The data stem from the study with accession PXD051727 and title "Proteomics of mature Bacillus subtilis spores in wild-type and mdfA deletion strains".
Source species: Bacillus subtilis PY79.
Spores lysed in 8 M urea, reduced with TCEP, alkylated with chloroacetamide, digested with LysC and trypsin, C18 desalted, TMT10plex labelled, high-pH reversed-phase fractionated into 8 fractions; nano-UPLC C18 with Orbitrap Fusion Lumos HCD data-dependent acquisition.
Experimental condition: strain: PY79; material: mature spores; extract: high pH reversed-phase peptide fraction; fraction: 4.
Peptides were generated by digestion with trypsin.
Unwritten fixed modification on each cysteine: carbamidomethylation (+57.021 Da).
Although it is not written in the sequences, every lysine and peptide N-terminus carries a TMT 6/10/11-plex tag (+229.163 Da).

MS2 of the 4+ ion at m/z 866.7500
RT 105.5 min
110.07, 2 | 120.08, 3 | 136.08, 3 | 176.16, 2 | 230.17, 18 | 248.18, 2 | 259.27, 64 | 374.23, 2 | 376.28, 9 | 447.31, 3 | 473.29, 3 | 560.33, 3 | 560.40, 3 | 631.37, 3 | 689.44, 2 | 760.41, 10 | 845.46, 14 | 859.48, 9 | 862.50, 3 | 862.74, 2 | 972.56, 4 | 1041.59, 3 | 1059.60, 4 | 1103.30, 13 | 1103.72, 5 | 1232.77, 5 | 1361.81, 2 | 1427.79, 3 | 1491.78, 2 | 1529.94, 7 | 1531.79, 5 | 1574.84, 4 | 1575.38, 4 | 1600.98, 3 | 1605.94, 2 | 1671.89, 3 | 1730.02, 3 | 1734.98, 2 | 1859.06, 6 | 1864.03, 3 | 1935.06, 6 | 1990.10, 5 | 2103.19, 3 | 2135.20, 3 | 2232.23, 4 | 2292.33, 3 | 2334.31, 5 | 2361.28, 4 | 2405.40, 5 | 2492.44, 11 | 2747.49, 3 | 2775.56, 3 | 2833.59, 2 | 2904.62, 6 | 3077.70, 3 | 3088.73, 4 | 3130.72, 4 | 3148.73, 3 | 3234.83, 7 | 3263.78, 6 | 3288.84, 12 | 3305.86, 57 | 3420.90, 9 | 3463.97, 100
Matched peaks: y1 +K = 376.28, y2 +A = 447.31, y3 +L = 560.40, y4 +E = 689.44, y6 +GK = 1103.72, y7 +E = 1232.77, y8 +E = 1361.81, y10 +MI = 1605.94, y11 +E = 1734.98, y12 +E = 1864.03, y13 +A = 1935.06, y14 +K = 2292.33, y15 +L = 2405.40, y16 +S = 2492.44, b2 +GS = 374.23, b3 +V = 473.29, b4 +S = 560.33, b5 +A = 631.37, b6 +E = 760.41, b7 +V = 859.48, b8 +I = 972.56, b9 +S = 1059.60, b11 +LK = 1529.94, b12 +A = 1600.98, b13 +E = 1730.02, b14 +E = 1859.06, b15 +M = 1990.10, b16 +I = 2103.19, b17 +E = 2232.23, b18 +E = 2361.28, b20 +GK = 2775.56, b21 +E = 2904.62, b23 +LA = 3088.73, b9-H2O = 1041.59, precursor-NH3⁴⁺ = 862.50, intact tag = 230.17
ID: GSVSAEVISLKAEEMIEEGKELAK (high)
Mods: only the fixed ones | Elemental formula: C141[13C]16H267N31[15N]4O48S | Error: +1.2 ppm | Bond coverage: 21 of 23 | Protein match: Transaldolase (tal, P19669) | Residues: 53-76